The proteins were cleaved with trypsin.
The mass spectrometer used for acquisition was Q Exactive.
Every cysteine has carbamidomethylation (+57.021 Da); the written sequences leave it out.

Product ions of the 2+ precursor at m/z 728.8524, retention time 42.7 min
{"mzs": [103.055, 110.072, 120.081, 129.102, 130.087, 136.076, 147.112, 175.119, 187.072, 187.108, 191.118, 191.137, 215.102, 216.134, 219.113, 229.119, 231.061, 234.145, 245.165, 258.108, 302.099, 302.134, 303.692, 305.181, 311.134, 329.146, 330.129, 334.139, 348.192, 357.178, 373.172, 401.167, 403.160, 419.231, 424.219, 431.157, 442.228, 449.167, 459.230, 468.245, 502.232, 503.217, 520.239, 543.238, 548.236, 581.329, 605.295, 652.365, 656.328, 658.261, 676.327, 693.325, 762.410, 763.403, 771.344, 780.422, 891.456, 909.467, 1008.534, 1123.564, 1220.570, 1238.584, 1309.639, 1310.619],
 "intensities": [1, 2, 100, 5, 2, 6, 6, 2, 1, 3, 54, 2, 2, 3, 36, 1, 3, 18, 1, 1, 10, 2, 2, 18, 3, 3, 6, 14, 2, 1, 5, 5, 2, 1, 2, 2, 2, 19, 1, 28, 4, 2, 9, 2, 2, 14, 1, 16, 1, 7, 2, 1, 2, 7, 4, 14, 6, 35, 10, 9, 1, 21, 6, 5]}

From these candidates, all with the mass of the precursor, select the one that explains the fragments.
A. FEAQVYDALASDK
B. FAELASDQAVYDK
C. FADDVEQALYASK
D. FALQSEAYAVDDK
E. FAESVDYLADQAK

Option C. Matched b and y ion counts: 2 for A, 4 for B, 15 for C, 5 for D and 4 for E.

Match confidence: very strong, 99%
Fragment annotation:
immonium F: 120.081
a2: 191.118
b2: 219.113
y8: 909.467
y4: 468.245
y11: 1238.584
b4: 449.167
y3: 305.181
y2: 234.145
y6: 652.365
y5: 581.329
b3: 334.139
y7: 780.422
y9: 1008.534
internal ADD: 302.099
a5: 520.239
y10: 1123.564
y7-NH3: 763.403
internal DDV: 330.129
immonium Y: 136.076
y8-H2O: 891.456
y1: 147.112
y1-H2O: 129.102
internal ADDV: 401.167
internal EQA-H2O: 311.134
internal EQA: 329.146
internal DD: 231.061
internal DV-CO: 187.108
y2-H2O: 216.134
internal DV: 215.102
internal EQAL: 442.228
y1-NH3: 130.087
y7-H2O: 762.410
b4-H2O: 431.157
internal ALY: 348.192
b5: 548.236
internal VEQ: 357.178
internal EQ: 258.108
y11-H2O: 1220.570
internal ALYA: 419.231
internal VE: 229.119
internal AD: 187.072